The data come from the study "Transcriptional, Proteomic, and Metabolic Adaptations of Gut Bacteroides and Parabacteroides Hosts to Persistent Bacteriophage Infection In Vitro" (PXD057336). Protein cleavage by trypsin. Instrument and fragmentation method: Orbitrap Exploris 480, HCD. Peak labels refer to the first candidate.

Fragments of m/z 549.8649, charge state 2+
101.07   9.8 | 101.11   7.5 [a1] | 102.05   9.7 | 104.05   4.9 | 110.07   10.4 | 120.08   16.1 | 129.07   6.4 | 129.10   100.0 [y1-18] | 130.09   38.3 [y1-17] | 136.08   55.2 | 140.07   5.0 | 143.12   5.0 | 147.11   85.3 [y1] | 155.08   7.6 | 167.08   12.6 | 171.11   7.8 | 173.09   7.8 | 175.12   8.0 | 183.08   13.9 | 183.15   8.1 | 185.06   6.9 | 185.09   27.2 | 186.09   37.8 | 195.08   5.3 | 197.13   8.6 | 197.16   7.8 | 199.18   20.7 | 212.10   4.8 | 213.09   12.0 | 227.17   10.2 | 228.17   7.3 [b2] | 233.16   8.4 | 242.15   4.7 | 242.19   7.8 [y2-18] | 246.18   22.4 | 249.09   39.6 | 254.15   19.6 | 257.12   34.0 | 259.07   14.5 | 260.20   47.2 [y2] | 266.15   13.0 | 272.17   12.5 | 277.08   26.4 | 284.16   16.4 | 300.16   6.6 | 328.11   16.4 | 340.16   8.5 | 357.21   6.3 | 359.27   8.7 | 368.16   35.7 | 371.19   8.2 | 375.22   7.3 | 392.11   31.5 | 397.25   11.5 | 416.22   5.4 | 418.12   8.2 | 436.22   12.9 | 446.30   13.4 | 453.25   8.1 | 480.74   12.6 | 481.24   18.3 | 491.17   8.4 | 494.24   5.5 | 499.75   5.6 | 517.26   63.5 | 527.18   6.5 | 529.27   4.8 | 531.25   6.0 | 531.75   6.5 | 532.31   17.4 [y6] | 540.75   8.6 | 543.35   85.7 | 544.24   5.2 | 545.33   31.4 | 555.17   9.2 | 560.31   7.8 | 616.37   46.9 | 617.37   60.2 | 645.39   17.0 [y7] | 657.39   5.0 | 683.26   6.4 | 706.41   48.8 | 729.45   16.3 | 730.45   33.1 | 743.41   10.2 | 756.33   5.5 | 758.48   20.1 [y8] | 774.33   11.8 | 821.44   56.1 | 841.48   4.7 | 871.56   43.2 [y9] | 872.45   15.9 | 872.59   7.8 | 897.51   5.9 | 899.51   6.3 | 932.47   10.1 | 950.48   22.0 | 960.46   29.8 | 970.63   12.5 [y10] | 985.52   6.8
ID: KVLLLGSGALK (50%); alternatively KVLILGSGALK (50%)
Leucine and isoleucine cannot be told apart here.
Measured neutral mass: 1097.715 Da
Further peaks fit a co-eluting peptide: M(ox)EDYPSVLK/2 at m/z 549.26, with 277.08 [b2] | 359.27 [y3] | 392.11 [b3] | 446.30 [y4] | 543.35 [y5] | 555.17 [b4] | 706.41 [y6] | 821.44 [y7] | 950.48 [y8]